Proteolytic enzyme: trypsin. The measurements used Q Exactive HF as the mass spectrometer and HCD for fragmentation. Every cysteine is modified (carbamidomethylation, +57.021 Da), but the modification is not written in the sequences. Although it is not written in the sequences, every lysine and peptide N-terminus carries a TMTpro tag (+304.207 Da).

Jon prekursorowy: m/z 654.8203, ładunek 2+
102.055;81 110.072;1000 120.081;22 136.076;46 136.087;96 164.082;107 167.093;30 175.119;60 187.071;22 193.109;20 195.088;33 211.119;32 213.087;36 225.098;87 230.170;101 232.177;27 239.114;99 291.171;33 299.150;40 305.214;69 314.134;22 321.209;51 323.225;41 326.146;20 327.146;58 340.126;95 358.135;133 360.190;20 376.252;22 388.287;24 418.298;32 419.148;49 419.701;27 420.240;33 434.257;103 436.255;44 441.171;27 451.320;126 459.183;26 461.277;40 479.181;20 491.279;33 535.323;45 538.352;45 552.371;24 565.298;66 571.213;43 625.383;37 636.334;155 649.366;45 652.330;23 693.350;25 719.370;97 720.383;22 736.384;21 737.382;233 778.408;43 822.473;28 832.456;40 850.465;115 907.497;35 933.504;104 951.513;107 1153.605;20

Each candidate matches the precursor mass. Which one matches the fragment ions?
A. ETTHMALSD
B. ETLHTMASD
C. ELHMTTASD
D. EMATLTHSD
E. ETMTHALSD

D fits best. The counts of b and y ions that match are 1 for A, 1 for B, 1 for C, 8 for D and 1 for E.

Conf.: probable, 90%
Peak assignments:
| m/z | ion |
|---|---|
| 102.055 | imm. E |
| 110.072 | imm. H |
| 211.119 | TH-CO internal |
| 225.098 | HS internal |
| 239.114 | TH internal |
| 305.214 | tag ion |
| 326.146 | THS internal |
| 340.126 | y3-H2O |
| 358.135 | y3 |
| 434.257 | b1 |
| 441.171 | y4-H2O |
| 459.183 | y4 |
| 565.298 | b2 |
| 636.334 | b3 |
| 719.370 | b4-H2O |
| 737.382 | b4 |
| 822.473 | a5 |
| 832.456 | b5-H2O |
| 850.465 | b5 |
| 933.504 | b6-H2O |
| 951.513 | b6 |